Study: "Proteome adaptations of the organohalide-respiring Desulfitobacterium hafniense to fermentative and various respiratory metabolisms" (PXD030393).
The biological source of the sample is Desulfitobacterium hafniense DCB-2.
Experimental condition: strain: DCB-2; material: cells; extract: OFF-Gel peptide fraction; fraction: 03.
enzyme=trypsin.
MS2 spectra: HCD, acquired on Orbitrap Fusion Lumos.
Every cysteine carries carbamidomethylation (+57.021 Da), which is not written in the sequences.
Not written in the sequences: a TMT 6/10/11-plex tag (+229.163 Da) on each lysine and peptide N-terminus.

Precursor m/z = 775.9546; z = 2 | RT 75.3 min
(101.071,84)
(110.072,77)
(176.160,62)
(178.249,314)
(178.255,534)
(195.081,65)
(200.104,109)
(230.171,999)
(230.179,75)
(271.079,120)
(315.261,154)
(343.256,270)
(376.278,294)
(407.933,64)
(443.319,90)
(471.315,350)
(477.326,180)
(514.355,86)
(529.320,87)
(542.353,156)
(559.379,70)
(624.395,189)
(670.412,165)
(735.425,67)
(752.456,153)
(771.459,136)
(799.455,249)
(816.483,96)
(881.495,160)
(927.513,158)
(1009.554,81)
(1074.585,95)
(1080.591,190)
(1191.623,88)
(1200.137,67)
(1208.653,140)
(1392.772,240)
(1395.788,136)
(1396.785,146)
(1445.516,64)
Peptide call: LQAQEQFTK (prob. 99%)
Modifications: only the fixed ones
Mass error: +4.9 ppm
From protein: UPF0342 protein DSY1594 (DSY1594, Q24X59)
Position in protein: 87-95
Taxon: Desulfitobacterium hafniense
Neutral mass: 1549.895 Da
Cleavage: one end was not made by the enzyme
Assigned peaks: 101.071 immonium Q, 200.104 int QA, 230.171 intact tag, 315.261 a1, 343.256 b1, 376.278 y1, 443.319 a2, 471.315 b2, 477.326 y2, 514.355 a3, 542.353 b3, 624.395 y3, 670.412 b4, 735.425 y4-NH3, 752.456 y4, 771.459 a5, 799.455 b5, 881.495 y5, 927.513 b6, 1009.554 y6, 1074.585 b7, 1080.591 y7, 1191.623 y8-NH3, 1208.653 y8